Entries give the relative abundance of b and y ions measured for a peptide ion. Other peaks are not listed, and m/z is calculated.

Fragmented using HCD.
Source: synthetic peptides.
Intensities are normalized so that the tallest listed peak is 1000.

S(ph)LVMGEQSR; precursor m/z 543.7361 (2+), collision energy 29
175.119 30 = y1
262.151 20 = y2
281.090 70 = b2
354.161 20 = y6^2
380.158 220 = b3
390.210 50 = y3
403.695 30 = y7^2
519.252 40 = y4
576.274 460 = y5
707.314 1000 = y6
806.383 200 = y7
919.467 10 = y8

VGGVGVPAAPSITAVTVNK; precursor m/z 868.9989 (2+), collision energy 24
214.119 30 = b3
261.156 20 = y2
313.187 60 = b4
370.208 370 = b5
461.272 30 = y4
469.277 490 = b6
634.864 170 = y13^2
637.367 20 = b8
684.398 20 = y14^2
708.404 70 = b9
732.425 20 = y7
1029.594 150 = y10
1100.631 40 = y11
1171.668 20 = y12
1268.721 1000 = y13
1367.789 10 = y14
1424.811 40 = y15

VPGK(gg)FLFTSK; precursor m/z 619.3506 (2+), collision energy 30
147.113 60 = y1
197.128 40 = b2
234.145 60 = y2
322.182 10 = b5^2
335.193 50 = y3
482.261 50 = y4
492.779 10 = y7^2
496.288 30 = b4
521.290 30 = y8^2
569.816 1000 = y9^2
595.345 20 = y5
643.356 10 = b5
742.413 70 = y6
756.440 20 = b6
903.509 30 = b7
984.551 20 = y7
1004.556 10 = b8
1041.573 150 = y8
1091.588 20 = b9
1138.625 60 = y9

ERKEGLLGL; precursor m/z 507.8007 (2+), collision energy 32
132.102 382 = y1
189.123 588 = y2
286.151 59 = b2
302.207 177 = y3
357.201 118 = b6^2
413.743 294 = b7^2
414.246 235 = b3
442.253 177 = b8^2
443.279 118 = y8^2
543.289 147 = b4
600.310 177 = b5
713.394 1000 = b6
826.478 529 = b7
883.500 265 = b8

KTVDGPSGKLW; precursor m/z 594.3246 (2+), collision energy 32
205.097 1000 = y1
230.150 212 = b2
318.181 692 = y2
329.218 173 = b3
435.738 115 = b9^2
444.245 692 = b4
446.276 135 = y3
492.280 808 = b10^2
501.267 154 = b5
503.298 115 = y4
590.330 19 = y5
598.320 19 = b6
685.352 250 = b7
687.382 250 = y6
742.373 519 = b8
744.404 692 = y7
859.431 385 = y8
870.468 980 = b9
958.499 385 = y9
983.552 346 = b10
1059.547 365 = y10

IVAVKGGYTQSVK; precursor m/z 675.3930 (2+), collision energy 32
147.113 200 = y1
213.160 570 = b2
246.181 80 = y2
284.197 1000 = b3
333.213 150 = y3
383.265 170 = b4
484.264 320 = y9^2
533.798 140 = y10^2
569.317 630 = y11^2
618.851 220 = y12^2
782.404 120 = y7
839.426 830 = y8
967.521 530 = y9
1066.589 130 = y10
1137.626 210 = y11

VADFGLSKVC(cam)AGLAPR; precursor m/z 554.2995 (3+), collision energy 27
171.113 280 = b2
272.172 40 = y2
286.140 270 = b3
343.209 60 = y3
372.695 20 = y7^2
433.208 40 = b4
456.293 20 = y4
459.258 20 = b9^2
486.276 60 = y9^2
490.230 20 = b5
513.314 100 = y5
529.792 210 = y10^2
584.352 90 = y6
586.334 120 = y11^2
603.314 20 = b6
614.845 730 = y12^2
688.379 460 = y13^2
744.382 140 = y7
745.893 1000 = y14^2
781.411 430 = y15^2
818.441 20 = b8
843.451 100 = y8
917.509 10 = b9
971.545 20 = y9
1058.578 40 = y10

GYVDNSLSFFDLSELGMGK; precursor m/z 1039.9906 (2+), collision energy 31
147.113 110 = y1
204.134 330 = y2
221.092 710 = b2
320.160 150 = b3
335.175 220 = y3
392.196 870 = y4
505.280 640 = y5
634.323 260 = y6
636.262 80 = b6
721.355 540 = y7
722.363 110 = y13^2
834.439 390 = y8
949.466 450 = y9
1096.534 550 = y10
1243.603 530 = y11
1330.635 1000 = y12
1443.719 260 = y13
1530.751 180 = y14
1759.821 110 = y16

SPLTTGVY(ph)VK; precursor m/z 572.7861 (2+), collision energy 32
147.113 50 = y1
185.092 440 = b2
246.181 40 = y2
298.176 220 = b3
373.678 10 = y6^2
399.224 110 = b4
480.744 10 = y8^2
489.211 260 = y3
529.270 230 = y9^2
588.279 90 = y4
645.301 520 = y5
656.361 10 = b7
746.348 800 = y6
847.396 1000 = y7
899.391 20 = b8
960.480 370 = y8
1057.533 20 = y9

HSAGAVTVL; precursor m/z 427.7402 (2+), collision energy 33
132.102 423 = y1
225.098 352 = b2
231.170 211 = y2
296.135 70 = b3
312.659 85 = b7^2
353.157 99 = b4
424.194 1000 = b5
523.262 591 = b6
624.310 549 = b7
723.378 70 = b8

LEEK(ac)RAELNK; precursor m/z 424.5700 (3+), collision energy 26
147.113 60 = y1
243.134 120 = b2
261.156 40 = y2
365.714 20 = y6^2
374.240 40 = y3
449.735 20 = b7^2
450.767 140 = y7^2
506.277 140 = b8^2
515.288 740 = y8^2
579.809 1000 = y9^2
769.420 30 = b6
898.463 50 = b7

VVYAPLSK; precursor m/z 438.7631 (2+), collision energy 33
147.113 50 = y1
199.144 180 = b2
222.644 20 = y4^2
234.145 320 = y2
347.229 60 = y3
362.207 10 = b3
444.282 1000 = y4
515.319 220 = y5
678.382 440 = y6
777.451 80 = y7

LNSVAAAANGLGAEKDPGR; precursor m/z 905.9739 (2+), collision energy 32
175.119 64 = y1
228.134 96 = b2
315.166 128 = b3
329.193 1000 = y3
444.220 64 = y4
485.272 53 = b5
556.309 64 = b6
628.323 53 = y13^2
699.360 64 = y15^2
829.416 117 = y8
999.522 96 = y10
1113.565 160 = y11
1184.602 170 = y12
1255.639 170 = y13
1326.676 138 = y14
1397.713 149 = y15
1482.755 223 = b16

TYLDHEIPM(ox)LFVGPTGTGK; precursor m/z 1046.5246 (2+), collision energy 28
204.134 50 = y2
265.118 60 = b2
362.203 60 = y4
493.229 10 = b4
560.304 120 = y6
617.325 490 = y7
630.288 140 = b5
716.394 160 = y8
759.331 540 = b6
800.414 200 = y15^2
857.927 70 = y16^2
863.462 120 = y9
872.415 1000 = b7
914.469 110 = y17^2
976.546 30 = y10
996.001 10 = y18^2
1116.503 30 = b9
1123.582 20 = y11
1220.634 840 = y12
1229.587 70 = b10
1333.718 150 = y13
1376.656 60 = b11
1475.724 110 = b12
1532.745 40 = b13